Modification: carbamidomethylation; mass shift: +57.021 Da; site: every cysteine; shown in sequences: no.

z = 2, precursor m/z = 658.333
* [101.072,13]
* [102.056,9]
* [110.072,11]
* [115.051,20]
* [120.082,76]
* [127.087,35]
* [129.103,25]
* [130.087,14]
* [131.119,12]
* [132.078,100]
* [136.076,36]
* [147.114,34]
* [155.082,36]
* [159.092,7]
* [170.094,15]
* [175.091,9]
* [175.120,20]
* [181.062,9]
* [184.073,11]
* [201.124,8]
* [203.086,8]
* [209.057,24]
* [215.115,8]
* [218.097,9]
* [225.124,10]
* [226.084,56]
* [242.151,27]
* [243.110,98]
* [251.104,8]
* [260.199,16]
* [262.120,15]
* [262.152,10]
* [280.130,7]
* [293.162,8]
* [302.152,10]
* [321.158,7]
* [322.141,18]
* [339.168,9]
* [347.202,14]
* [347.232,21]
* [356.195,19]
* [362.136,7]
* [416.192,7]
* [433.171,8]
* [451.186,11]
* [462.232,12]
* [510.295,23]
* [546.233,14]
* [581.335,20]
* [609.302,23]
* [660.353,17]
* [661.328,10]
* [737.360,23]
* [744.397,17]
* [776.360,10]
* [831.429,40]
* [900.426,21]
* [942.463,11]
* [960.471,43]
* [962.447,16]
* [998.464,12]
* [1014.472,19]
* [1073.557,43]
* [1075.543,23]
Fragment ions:
imm. Q	101.072
imm. E	102.056
y1-H2O	129.103
y1-NH3	130.087
imm. Y	136.076
y1	147.114
a2	215.115
b2-NH3	226.084
b2	243.110
y2	260.199
internal-SYA	322.141
b3-NH3	339.168
y3	347.232
b3	356.195
internal-ESYA	451.186
y4	510.295
y5	581.335
y6	744.397
y7	831.429
y8-H2O	942.463
y8	960.471
y9	1073.557
Suggested sequence: NQLESYAYSLK
Confidence: high
Competing matches: none in contention
Chemical formula: C59H90N14O20
Matched intensity: 44%
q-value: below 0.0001
Order not shown by the fragments: N1-Q2

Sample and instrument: The sample analysed here came from Candida albicans. Sample details: material: isolated mitochondria; extract: FASP trypsin digest. The digestion used trypsin. These are HCD spectra acquired on LTQ Orbitrap Elite.